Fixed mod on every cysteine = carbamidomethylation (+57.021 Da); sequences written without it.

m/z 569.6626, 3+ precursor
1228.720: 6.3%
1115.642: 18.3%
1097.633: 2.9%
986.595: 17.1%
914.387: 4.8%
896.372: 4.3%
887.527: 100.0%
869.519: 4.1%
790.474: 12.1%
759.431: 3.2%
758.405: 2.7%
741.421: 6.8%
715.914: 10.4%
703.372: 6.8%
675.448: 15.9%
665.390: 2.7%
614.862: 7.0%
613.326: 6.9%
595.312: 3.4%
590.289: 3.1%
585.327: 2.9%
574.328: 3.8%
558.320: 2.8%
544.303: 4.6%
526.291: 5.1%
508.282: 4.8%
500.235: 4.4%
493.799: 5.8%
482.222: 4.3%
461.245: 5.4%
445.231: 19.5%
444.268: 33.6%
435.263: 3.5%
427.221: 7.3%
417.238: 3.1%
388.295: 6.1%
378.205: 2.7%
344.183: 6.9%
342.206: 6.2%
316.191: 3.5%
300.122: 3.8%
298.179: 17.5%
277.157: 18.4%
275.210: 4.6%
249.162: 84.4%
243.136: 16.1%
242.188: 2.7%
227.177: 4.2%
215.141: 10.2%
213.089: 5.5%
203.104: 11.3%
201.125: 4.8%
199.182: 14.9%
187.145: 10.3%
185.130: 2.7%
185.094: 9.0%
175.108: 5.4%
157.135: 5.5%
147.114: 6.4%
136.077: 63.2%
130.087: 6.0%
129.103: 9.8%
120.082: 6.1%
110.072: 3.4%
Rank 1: YITTIEVPDSSILKK - 99%
Modified residues: none; Calculated mass: 1705.9502 Da; Precursor error: +9.2 ppm; Matched intensity: 89%; Bonds covered: 11 of 14; Taxon: Homo sapiens; Observed mass: 1705.966 Da; Order not shown by the fragments: Y1-I2, S10-I12
Peak assignments: 147.114 (y1 +K), 275.210 (y2 +K), 388.295 (y3 +L), 675.448 (y6 +SSI), 790.474 (y7 +D), 887.527 (y8 +P), 444.268 (y8++), 986.595 (y9 +V), 493.799 (y9++), 1115.642 (y10 +E), 558.320 (y10++), 1228.720 (y11 +I), 614.862 (y11++), 665.390 (y12++ +T), 715.914 (y13++ +T), 277.157 (b2 +YI), 378.205 (b3 +T), 129.103 (y1-H2O), 130.087 (y1-NH3), 869.519 (y8-H2O), 435.263 (y8-H2O++), 1097.633 (y10-H2O), 461.245 (b4-H2O), 574.328 (b5-H2O), 703.372 (b6-H2O), 249.162 (a2), 175.108 (int(TT-CO)), 185.094 (int(PD-CO)), 187.145 (int(IT-CO)), 199.182 (int(IL-CO)), 201.125 (int(SI)), 203.104 (int(TT)), 213.089 (int(PD)), 215.141 (int(IT)), 227.177 (int(IL)), 242.188 (int(LK)), 243.136 (int(IE)), 298.179 (int(ITT-H2O)), 300.122 (int(PDS)), 316.191 (int(ITT)), 342.206 (int(IEV)), 344.183 (int(TIE)), 445.231 (int(TTIE)), 500.235 (int(PDSSI)), 613.326 (int(PDSSIL)), 136.077 (imm. Y)

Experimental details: Material from Homo sapiens was analysed. MS2 fragmentation method: HCD.